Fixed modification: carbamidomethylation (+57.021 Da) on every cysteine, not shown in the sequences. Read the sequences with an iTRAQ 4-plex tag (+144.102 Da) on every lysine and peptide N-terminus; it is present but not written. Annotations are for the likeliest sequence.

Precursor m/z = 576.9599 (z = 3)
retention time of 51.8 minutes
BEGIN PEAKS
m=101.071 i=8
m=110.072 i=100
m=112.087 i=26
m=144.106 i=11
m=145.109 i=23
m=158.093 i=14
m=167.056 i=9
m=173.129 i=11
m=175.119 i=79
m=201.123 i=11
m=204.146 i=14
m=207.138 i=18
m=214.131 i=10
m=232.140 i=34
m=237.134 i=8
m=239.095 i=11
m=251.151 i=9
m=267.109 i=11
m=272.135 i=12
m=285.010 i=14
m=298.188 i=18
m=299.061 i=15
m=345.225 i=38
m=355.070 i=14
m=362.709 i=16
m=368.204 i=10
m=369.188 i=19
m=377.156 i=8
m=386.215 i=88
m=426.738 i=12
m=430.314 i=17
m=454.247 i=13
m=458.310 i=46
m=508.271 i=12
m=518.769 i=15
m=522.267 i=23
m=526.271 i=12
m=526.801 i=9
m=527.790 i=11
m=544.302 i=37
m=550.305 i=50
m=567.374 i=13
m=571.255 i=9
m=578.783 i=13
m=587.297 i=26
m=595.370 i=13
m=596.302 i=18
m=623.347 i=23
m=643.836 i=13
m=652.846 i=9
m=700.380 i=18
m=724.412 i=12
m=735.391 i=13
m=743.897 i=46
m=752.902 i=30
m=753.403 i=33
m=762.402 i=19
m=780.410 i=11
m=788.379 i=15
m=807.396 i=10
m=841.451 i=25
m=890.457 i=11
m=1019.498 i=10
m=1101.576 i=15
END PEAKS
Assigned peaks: 101.071: immonium Q, 110.072: immonium H, 112.087: immonium R-17, 145.109: intact tag, 158.093: y1-17, 175.119: y1, 204.146: a1, 214.131: internal RG, 232.140: b1, 251.151: internal LH, 267.109: internal HE, 272.135: y2-17, 298.188: b4(2+), 345.225: b2, 362.709: b5(2+), 368.204: y3-18, 369.188: y3-17, 386.215: y3, 426.738: b6(2+), 430.314: a3, 454.247: y8-98(2+), 458.310: b3, 518.769: y9-98(2+), 526.271: y5-98, 544.302: parent-98(3+), 567.374: a4, 587.297: y10-98(2+), 595.370: b4, 623.347: b10-98(2+), 643.836: y11-98(2+), 700.380: y12-98(2+), 724.412: b5
Best candidate: SLLHEQPRGT[Phospho]PNR
Certainty: firm, 99%
Elemental formula: C67[13C]3H118N24[15N]O24P
Monoisotopic mass: 1727.8590 Da
Precursor mass error: -0.7 ppm
Explained intensity: 60%
Backbone bonds with an ion: 8 of 12
Source protein: Kelch-like protein 22 (Klhl22, Q99JN2)
Location: 596-608
Organism: Mus musculus
Observed mass: 1727.858 Da

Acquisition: The material is from Mus musculus. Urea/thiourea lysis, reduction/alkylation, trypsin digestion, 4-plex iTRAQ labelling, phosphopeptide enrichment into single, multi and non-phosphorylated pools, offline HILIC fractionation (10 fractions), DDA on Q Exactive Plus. Experimental condition: material: primary astrocytes; extract: singly phosphorylated peptides; fraction: 2. Digestion enzyme: trypsin.